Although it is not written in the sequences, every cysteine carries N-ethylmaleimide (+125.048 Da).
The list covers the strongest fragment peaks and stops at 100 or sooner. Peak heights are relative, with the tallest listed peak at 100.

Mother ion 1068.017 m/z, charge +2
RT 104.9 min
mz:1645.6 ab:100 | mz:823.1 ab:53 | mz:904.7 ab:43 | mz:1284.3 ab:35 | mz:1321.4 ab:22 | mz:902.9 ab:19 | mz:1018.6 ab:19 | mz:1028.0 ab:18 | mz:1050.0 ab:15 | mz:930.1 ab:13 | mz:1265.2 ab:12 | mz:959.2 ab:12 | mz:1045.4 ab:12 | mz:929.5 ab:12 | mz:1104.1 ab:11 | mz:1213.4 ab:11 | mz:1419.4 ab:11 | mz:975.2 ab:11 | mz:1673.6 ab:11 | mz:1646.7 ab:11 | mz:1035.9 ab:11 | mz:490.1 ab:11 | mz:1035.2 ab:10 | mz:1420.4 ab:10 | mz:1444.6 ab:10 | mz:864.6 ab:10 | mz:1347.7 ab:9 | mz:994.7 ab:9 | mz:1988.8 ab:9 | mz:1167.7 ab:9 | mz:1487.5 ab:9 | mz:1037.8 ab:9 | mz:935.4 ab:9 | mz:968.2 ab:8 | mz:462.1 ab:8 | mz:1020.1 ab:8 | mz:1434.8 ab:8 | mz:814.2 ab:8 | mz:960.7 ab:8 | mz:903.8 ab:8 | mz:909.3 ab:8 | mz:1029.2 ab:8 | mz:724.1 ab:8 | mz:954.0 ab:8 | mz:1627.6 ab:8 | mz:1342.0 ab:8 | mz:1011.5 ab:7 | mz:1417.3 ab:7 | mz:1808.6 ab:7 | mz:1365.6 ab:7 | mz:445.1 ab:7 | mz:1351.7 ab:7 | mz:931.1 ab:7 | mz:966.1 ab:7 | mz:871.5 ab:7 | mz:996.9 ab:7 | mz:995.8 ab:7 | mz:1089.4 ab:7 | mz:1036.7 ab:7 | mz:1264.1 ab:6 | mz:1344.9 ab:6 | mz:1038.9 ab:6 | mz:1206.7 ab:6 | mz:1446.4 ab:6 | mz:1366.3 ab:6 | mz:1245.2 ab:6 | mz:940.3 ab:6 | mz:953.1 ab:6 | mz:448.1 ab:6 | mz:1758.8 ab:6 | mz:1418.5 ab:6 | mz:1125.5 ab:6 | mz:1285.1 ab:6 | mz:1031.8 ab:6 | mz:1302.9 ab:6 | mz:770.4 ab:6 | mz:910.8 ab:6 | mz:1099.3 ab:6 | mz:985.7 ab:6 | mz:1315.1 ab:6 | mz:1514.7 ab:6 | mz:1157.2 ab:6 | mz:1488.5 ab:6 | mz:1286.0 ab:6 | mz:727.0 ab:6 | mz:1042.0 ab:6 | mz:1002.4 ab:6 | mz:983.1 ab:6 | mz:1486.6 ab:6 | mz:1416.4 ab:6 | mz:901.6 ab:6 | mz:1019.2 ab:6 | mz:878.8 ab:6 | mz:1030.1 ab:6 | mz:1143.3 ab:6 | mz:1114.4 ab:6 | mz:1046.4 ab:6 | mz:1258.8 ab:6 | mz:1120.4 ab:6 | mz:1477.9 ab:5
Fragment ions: 1645.6 = y14; 823.1 = y14++; 904.7 = y15++; 1321.4 = y11; 1646.7 = y14 13C; 490.1 = b5; 1988.8 = b18; 935.4 = y8; 462.1 = a5; 814.2 = b8; 724.1 = y5; 1627.6 = y14-H2O; 1808.6 = y15; 871.5 = b9; 940.3 = y16++; 1099.3 = b10
Rank 1: ALAAYPNLGCTGGPYEVWK [99%]
Theoretical neutral mass: 2134.0194 Da; Cleavages seen: 9 of 18; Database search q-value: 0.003; Termini: one end was not made by the enzyme; Stretches of unproven order: A1-A3, P6-L8, G12-P14, Y15-W18

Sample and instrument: The protein sample was treated with trypsin for digestion. Acquisition details: instrument Orbitrap Fusion Lumos, fragmentation CID. Low-resolution MS/MS; allow 0.5 m/z on fragment masses.